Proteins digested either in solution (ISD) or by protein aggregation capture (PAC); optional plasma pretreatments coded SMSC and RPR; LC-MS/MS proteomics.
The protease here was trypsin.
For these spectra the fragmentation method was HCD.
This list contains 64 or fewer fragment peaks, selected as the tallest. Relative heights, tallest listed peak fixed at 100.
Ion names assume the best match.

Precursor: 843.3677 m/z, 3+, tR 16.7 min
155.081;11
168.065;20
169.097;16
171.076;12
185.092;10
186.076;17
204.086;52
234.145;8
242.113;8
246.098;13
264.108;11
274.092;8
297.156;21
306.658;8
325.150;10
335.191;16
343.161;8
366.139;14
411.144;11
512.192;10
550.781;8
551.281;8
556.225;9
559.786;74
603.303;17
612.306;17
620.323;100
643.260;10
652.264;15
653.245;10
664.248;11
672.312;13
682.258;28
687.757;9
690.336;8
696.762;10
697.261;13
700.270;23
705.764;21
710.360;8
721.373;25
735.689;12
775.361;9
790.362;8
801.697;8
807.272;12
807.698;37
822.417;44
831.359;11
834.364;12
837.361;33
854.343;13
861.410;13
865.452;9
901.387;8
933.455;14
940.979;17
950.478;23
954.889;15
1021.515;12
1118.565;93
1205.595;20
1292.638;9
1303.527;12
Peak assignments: {"155.081": "internal-PG", "169.097": "internal-PA", "185.092": "internal-SP", "234.145": "y(2)", "242.113": "internal-PGS", "297.156": "internal-PAQ", "335.191": "y(3)", "343.161": "internal-STPG", "550.781": "y(11)-H2O^2", "551.281": "y(11)-H2O^2 13C", "559.786": "y(11)^2", "603.303": "y(12)^2", "620.323": "y(6)", "653.245": "b(13)-H2O^2", "690.336": "y(14)^2", "696.762": "b(14)-H2O^2", "697.261": "b(14)-H2O^2 13C", "705.764": "b(14)^2", "721.373": "y(7)", "775.361": "y(16)-H2O^2", "807.272": "b(7)", "822.417": "y(8)", "837.361": "parent-H2O^3", "861.410": "y(18)^2", "933.455": "y(9)-NH3", "950.478": "y(9)", "954.889": "b(19)^2", "1021.515": "y(10)", "1118.565": "y(11)", "1205.595": "y(12)", "1292.638": "y(13)"}
ID: GC[Carbamidomethyl]H[Oxidation]M[Oxidation]TSTPGSTSSSPAQTTPSTTSK
P(correct): 0.50
Could also be: GC[Carbamidomethyl]HM[Oxidation]TSTP[Oxidation]GSTSSSPAQTTPSTTSK (prob. 0.20)
Precursor neutral mass: 2527.081 Da